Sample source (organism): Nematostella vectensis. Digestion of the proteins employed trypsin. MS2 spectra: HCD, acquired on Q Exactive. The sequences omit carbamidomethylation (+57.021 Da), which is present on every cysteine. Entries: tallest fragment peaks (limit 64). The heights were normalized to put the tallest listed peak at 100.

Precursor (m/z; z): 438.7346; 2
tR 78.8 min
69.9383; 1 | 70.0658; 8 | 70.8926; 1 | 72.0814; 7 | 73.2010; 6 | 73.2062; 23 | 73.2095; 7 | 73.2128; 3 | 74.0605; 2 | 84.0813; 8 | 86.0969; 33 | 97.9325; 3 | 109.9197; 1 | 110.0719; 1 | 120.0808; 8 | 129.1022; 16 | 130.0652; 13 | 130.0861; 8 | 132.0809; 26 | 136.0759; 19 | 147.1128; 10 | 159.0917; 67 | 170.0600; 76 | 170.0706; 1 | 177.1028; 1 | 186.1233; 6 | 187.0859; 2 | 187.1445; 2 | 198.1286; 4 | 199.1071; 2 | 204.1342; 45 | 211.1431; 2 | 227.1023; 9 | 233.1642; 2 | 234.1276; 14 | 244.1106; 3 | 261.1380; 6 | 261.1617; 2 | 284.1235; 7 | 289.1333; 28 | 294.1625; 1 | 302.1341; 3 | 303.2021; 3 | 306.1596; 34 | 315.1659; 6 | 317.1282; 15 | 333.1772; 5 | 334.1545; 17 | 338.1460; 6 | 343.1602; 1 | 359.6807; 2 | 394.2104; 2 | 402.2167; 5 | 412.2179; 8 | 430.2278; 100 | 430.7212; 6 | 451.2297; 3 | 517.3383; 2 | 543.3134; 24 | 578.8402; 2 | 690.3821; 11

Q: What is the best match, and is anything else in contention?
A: WFIPEGK
P(correct): 99%

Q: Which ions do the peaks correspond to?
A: 430.2278 = y(4) | 159.0917 = Imm-W | 204.1342 = y(2) | 306.1596 = a(2) | 86.0969 = Imm-L/I | 543.3134 = y(5) | 334.1545 = b(2) | 129.1022 = y(1)-H2O | 690.3821 = y(6) | 147.1128 = y(1) | 227.1023 = internal PE | 70.0658 = Imm-P | 412.2179 = y(4)-H2O | 130.0861 = y(1)-NH3 | 120.0808 = Imm-F | 84.0813 = Imm-K-NH3 | 284.1235 = internal PEG | 315.1659 = y(3)-H2O | 186.1233 = y(2)-H2O | 333.1772 = y(3) | 199.1071 = internal PE-CO | 233.1642 = internal FI-CO | 211.1431 = internal IP | 261.1617 = internal FI

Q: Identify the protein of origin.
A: Uncharacterized protein (NEMVEDRAFT_v1g241950, A7S0B2), residues 91 to 97.

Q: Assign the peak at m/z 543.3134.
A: What appears at m/z 543.3134 is y(5), namely the last 5 residues (IPEGK), charge 1+.